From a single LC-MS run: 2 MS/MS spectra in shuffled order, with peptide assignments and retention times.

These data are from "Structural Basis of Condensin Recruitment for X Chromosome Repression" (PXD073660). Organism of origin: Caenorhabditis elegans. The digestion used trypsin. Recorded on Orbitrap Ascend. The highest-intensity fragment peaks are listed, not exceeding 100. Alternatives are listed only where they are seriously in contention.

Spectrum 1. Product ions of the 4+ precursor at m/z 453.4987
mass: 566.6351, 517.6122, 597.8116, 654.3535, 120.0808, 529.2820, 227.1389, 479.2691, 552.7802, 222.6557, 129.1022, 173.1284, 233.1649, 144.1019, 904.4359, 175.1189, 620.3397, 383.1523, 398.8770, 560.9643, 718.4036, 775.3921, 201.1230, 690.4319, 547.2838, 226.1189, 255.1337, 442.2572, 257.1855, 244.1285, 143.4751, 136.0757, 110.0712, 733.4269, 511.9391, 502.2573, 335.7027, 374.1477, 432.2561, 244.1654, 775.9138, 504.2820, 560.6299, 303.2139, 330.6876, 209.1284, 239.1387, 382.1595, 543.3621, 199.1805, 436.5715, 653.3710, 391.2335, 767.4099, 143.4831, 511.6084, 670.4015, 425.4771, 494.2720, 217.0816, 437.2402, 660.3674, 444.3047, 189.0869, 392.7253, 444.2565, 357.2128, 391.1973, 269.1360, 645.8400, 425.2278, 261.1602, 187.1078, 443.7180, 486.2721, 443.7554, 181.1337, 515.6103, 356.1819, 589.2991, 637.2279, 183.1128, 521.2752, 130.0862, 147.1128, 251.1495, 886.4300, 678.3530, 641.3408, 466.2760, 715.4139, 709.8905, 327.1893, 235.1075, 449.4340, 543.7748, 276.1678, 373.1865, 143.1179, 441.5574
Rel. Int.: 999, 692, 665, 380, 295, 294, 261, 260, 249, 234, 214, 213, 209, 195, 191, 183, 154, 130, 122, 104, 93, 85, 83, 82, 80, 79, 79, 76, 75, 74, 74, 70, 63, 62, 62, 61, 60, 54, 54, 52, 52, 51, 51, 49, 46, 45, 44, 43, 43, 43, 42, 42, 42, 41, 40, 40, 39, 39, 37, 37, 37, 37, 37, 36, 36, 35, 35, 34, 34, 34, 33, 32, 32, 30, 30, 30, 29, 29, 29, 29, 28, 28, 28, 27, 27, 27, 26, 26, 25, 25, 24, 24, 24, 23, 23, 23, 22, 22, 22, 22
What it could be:
- LFDKIHC(+71.04)VNPEIRR (probable)
Assignments: y1 at 175.1189; y3 at 444.3047; y3++ at 222.6557; y5 at 670.4015; y5++ at 335.7027; y6++ at 392.7253; y7++ at 442.2572; y8++ at 529.2820; y9++ at 597.8116; y9+++ at 398.8770; y10++ at 654.3535; y10+++ at 436.5715; y11++ at 718.4036; y11+++ at 479.2691; y12++ at 775.9138; y12+++ at 517.6122; y13+++ at 566.6351; y13++++ at 425.2278; b2 at 261.1602; b4 at 504.2820; y5-NH3 at 653.3710; y5-NH3++ at 327.1893; y6-NH3 at 767.4099; y9-NH3++ at 589.2991; y10-NH3++ at 645.8400; y11-NH3++ at 709.8905; b4-H2O at 486.2721; b4-NH3++ at 244.1285; a2 at 233.1649; int IH at 251.1495; int DKI at 357.2128; int FDK at 391.1973; int DKIH at 494.2720; imm. H at 110.0712; imm. F at 120.0808; y13++++ isotope at 425.4771
Recorded at 37.1 min

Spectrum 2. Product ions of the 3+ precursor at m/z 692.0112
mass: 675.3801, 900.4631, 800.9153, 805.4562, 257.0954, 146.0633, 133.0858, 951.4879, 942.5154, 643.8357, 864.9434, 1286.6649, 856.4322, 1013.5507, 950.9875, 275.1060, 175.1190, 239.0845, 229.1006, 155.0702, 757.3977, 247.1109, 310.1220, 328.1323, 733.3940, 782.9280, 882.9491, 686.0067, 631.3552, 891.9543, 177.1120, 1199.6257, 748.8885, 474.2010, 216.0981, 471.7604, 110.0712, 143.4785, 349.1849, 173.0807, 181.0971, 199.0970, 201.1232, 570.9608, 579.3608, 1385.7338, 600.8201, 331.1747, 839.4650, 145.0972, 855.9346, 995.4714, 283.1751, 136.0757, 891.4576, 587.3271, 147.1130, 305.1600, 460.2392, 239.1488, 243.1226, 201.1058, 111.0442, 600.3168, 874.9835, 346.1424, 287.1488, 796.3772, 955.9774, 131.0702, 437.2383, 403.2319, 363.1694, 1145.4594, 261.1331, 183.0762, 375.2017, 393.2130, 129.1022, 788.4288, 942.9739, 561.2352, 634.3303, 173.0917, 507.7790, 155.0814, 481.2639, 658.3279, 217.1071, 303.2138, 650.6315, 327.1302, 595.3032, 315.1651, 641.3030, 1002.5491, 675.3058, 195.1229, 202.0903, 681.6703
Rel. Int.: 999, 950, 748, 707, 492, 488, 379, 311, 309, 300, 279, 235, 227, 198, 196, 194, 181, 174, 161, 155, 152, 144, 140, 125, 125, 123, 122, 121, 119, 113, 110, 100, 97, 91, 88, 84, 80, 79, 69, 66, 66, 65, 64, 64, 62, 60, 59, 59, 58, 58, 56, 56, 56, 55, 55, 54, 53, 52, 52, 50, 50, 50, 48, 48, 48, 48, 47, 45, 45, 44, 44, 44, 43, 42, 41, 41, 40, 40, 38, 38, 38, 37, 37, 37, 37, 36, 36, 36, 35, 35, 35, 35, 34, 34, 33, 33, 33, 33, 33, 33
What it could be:
- (+26.02)-M(+15.99)TAQSQVSWAHPEYIKR (probable)
Assignments: y1 at 175.1190; y2 at 303.2138; y4 at 579.3608; y6 at 805.4562; y6++ at 403.2319; y7 at 942.5154; y7++ at 471.7604; y8 at 1013.5507; y9 at 1199.6257; y9++ at 600.3168; y10 at 1286.6649; y10++ at 643.8357; y11 at 1385.7338; y12++ at 757.3977; y13++ at 800.9153; y14++ at 864.9434; y15++ at 900.4631; y16++ at 950.9875; y16+++ at 634.3303; b2 at 275.1060; b3 at 346.1424; b4 at 474.2010; b5 at 561.2352; y6-NH3 at 788.4288; y12-NH3++ at 748.8885; y14-H2O++ at 855.9346; y14-NH3++ at 856.4322; y15-H2O++ at 891.4576; y15-NH3++ at 891.9543; b2-H2O at 257.0954; b3-H2O at 328.1323; b12-NH3++ at 675.3058; a1 at 146.0633; a2 at 247.1109; parent-H2O+++ at 686.0067; int TA-CO at 145.0972; int TA-H2O at 155.0814; int TA at 173.0917; int QS at 216.0981; int SQV at 315.1651; imm. H at 110.0712; imm. Y at 136.0757; y9++ isotope at 600.8201; y16++ isotope at 951.4879
Recorded at 41.8 min